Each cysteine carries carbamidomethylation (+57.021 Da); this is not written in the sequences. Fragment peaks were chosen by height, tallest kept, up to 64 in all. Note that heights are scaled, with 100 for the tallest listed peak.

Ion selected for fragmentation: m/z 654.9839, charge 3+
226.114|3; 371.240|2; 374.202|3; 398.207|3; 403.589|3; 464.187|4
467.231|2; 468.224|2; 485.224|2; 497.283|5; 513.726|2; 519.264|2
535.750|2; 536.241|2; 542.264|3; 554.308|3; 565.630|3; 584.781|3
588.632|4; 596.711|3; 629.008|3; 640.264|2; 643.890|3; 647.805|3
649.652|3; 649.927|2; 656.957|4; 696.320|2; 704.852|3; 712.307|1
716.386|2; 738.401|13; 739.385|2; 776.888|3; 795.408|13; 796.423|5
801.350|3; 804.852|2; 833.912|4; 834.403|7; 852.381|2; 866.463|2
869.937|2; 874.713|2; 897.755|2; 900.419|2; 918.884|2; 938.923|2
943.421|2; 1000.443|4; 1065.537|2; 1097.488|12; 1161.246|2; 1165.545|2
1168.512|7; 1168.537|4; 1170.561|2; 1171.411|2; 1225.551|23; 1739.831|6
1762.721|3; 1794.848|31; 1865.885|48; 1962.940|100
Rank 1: PAGASGDRGEAGAAGPSGPAGPR - 0.99
Calculated mass: 1961.9304 Da
Error: -0.3 ppm
Intensity explained: 68%
Bonds covered: 11 of 22
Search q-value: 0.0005
Cleavage: one end was not made by the enzyme
Residues whose order the peaks leave open: G3-A4, S5-E10, P16-S17, P19-R23
Annotation: y9^2 = 398.207, b11^2 = 485.224, y5 = 497.283, b12^2 = 513.726, y6 = 554.308, b14^2 = 584.781, b17-H2O^2 = 696.320, y8 = 738.401, y9 = 795.408, y19^2 = 833.912, y10 = 866.463, y13 = 1065.537, b13 = 1097.488, b14 = 1168.537, b15 = 1225.551, y21 = 1794.848, y22 = 1865.885, precursor = 1962.940

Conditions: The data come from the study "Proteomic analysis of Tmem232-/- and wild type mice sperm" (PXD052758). This one is from Mus musculus. Recorded for this sample: material: sperm from caudal epididymis; time: 8 weeks old; multiplexed genotypes: Tmem232 knockout and wild type. Digestion: trypsin. Tandem mass spectra were obtained on timsTOF Pro. These are deconvoluted peaks, so an ion of higher charge, the precursor included, can appear at its 1+ m/z.